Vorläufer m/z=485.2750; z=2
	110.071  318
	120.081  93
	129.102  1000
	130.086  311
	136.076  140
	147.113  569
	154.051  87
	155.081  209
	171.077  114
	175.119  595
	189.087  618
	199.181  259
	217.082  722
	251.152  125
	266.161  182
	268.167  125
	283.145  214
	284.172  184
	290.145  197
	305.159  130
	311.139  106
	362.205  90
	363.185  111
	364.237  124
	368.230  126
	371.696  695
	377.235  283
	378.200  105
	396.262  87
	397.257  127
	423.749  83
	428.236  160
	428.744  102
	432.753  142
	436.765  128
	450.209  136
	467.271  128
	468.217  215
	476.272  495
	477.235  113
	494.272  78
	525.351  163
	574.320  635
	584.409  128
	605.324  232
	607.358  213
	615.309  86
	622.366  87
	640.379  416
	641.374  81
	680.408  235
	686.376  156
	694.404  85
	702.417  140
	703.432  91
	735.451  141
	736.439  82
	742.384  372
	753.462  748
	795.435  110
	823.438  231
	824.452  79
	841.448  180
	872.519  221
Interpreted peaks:
mz,ion
147.11,y1
284.17,y2
397.26,y3
525.35,y4
640.38,y5
753.46,y6
377.24,y6^2
217.08,b2
686.38,b6
823.44,b7
129.10,y1-H2O
130.09,y1-NH3
266.16,y2-H2O
622.37,y5-H2O
735.45,y6-H2O
736.44,y6-NH3
368.23,y6-H2O^2
432.75,y7-H2O^2
189.09,a2
795.44,a7
476.27,parent-H2O^2
251.15,int(LH)
494.27,int(DKLH)
110.07,imm(H)
Ranking:
- SELDKLHK (0.99)
Modifications: none; Monoisotopic mass: 968.5291 Da; Precursor mass error: +6.5 ppm; Share of listed intensity explained: 50%; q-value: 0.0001; Protein: Ribonuclease Y (rny, F0RFB2); Position in protein: 132-139

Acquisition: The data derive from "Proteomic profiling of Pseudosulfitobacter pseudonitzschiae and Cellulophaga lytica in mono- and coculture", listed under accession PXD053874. The study's record names Cellulophaga lytica and Pseudosulfitobacter pseudonitzschiae. The digest was prepared with trypsin. For these measurements the instrument was Orbitrap Exploris 480 and fragmentation was done by HCD.